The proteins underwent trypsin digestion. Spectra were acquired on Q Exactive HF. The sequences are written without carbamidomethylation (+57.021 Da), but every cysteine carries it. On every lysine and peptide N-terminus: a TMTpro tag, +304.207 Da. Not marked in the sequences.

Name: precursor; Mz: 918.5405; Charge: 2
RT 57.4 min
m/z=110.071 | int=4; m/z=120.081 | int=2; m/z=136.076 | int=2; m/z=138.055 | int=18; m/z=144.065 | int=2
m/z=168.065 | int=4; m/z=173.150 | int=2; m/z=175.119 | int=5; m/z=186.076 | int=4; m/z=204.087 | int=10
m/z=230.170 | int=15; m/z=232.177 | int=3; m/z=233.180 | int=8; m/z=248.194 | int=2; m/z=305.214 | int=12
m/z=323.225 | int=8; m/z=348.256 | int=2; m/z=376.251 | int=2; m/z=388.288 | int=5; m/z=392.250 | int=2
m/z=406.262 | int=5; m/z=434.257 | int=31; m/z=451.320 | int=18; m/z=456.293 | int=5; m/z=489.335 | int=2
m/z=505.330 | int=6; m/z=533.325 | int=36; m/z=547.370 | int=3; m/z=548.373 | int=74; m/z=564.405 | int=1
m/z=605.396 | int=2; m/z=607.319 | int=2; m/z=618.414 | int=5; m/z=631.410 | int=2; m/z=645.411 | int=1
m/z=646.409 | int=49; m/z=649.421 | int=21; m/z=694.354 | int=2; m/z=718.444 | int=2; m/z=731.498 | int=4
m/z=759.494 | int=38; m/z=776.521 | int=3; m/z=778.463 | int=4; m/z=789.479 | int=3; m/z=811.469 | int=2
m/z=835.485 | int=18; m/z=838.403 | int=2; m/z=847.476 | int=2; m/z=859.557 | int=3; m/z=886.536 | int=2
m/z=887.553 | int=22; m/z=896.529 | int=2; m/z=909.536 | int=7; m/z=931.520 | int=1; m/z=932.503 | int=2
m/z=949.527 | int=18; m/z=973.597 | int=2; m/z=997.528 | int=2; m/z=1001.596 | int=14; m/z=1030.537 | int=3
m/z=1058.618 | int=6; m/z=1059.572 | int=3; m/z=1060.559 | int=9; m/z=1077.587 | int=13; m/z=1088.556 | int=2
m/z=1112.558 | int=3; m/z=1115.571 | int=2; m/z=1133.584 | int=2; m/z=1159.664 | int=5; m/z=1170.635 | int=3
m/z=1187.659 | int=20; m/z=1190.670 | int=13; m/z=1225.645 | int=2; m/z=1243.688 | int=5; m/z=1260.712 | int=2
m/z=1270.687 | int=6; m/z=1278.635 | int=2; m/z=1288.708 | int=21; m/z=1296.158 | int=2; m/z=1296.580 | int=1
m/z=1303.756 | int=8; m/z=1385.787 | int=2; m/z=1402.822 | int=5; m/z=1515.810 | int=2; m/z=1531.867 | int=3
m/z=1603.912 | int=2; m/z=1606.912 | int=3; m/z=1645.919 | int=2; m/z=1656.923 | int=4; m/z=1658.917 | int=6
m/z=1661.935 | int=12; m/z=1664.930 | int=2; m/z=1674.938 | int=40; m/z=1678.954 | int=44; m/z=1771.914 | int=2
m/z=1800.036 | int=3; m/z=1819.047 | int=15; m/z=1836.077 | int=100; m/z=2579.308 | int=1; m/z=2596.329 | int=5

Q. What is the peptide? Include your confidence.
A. EVLLQNGETPK
Confidence: 0.99

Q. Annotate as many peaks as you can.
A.
intact tag: 305.214
a1+: 406.262
b1+: 434.257
y1+: 451.320
a2+: 505.330
b2+: 533.325
y2+: 548.373
a3+: 618.414
y3-H2O+: 631.410
b3+: 646.409
y3+: 649.421
a4+: 731.498
b4+: 759.494
y4+: 778.463
y5+: 835.485
a5+: 859.557
b5+: 887.553
parent-H2O++: 909.536
y6-H2O+: 931.520
y6-NH3+: 932.503
y6+: 949.527
a6+: 973.597
b6+: 1001.596
b7+: 1058.618
y7-H2O+: 1059.572
y7-NH3+: 1060.559
y7+: 1077.587
a8+: 1159.664
b8-NH3+: 1170.635
b8+: 1187.659
y8+: 1190.670
a9+: 1260.712
b9-H2O+: 1270.687
b9+: 1288.708
y9+: 1303.756
y10+: 1402.822
parent+: 1836.077

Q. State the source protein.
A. Chromodomain-helicase-DNA-binding protein 4 (Chd4, E9PU01), residues 1687 to 1697.

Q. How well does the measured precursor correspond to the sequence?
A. Computed m/z 918.5398, giving +0.8 ppm error.

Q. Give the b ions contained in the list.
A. b1, b2, b3, b4, b5, b6, b7, b8 and b9.

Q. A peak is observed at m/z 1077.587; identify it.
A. m/z 1077.587 is identified as y7+, representing the last 7 residues (QNGETPK), charge 1+.